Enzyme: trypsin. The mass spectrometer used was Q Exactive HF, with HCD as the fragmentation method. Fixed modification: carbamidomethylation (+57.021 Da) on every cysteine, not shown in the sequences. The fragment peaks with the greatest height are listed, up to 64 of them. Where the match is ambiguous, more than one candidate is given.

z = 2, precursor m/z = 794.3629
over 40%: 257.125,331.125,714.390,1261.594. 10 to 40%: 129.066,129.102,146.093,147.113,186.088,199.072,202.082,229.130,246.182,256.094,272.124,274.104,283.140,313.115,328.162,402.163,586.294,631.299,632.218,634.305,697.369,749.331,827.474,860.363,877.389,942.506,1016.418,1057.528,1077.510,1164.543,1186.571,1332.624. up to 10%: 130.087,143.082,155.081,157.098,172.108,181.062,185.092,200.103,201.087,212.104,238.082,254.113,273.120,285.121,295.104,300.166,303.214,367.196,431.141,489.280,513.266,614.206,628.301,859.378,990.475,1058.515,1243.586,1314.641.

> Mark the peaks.
147.113	y1 +K
303.214	y2 +R
489.280	y4 +GE
714.390	y6 +PQ
827.474	y7 +I
942.506	y8 +D
1057.528	y9 +D
1186.571	y10 +E
1314.641	y12 +GA
274.104	b3 +[Acetyl]-SSG
331.125	b4 +G
402.163	b5 +A
129.102	y1-18
130.087	y1-17
697.369	y6-17
199.072	b2-18
256.094	b3-18
313.115	b4-18
186.088	internal-GGA
202.082	internal-SGG
273.120	internal-SGGA
283.140	internal-PQG
431.141	internal-AEDD

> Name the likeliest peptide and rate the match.
[Acetyl]-SSGGAEDDIPQGERK, 99%
Probable second peptide in the scan: AGQAPSSIQDGSEDVK [z=2] - b2 129.066, y2 246.182, b3 257.125, b4 328.162, y6 634.305, y7 749.331, y8 877.389, y9 990.475, y10 1077.510, y11 1164.543, y12 1261.594, y13 1332.624